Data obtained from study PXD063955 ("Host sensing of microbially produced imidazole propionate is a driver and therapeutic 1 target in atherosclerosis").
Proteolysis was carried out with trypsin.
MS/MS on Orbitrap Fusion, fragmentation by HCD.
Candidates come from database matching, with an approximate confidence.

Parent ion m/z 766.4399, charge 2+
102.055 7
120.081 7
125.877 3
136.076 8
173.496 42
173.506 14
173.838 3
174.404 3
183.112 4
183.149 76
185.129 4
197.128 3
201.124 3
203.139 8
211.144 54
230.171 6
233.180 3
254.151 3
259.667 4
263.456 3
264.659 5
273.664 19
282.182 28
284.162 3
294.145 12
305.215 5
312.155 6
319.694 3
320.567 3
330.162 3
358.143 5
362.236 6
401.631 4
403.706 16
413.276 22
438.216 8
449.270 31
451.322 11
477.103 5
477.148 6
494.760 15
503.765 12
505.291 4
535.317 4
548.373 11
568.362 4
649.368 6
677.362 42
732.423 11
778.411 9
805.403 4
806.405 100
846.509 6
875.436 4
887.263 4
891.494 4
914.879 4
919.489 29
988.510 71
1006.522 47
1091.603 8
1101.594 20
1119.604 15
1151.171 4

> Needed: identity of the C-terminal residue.
Leucine or isoleucine (L/I)

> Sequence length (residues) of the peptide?
A total of 12 residues.

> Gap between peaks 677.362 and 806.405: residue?
Gap: 129.043 | Match: glutamate (E) | Residue mass: 129.043

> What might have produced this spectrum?
(+304.21)-GSPMEISLPIAL - near certain

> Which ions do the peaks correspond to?
102.055 Imm-E, 183.112 internal IS-H2O, 183.149 internal LP-CO, 185.129 y2-H2O, 201.124 internal IS, 203.139 y2, 211.144 internal LP, 282.182 internal PIA, 305.215 whole tag, 358.143 internal PME, 362.236 b1, 413.276 y4, 449.270 b2, 649.368 a4, 677.362 b4, 778.411 a5, 806.405 b5, 891.494 a6, 919.489 b6, 988.510 b7-H2O, 1006.522 b7, 1091.603 a8, 1101.594 b8-H2O, 1119.604 b8

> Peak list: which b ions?
b1, b2, b4, b5, b6, b7 and b8.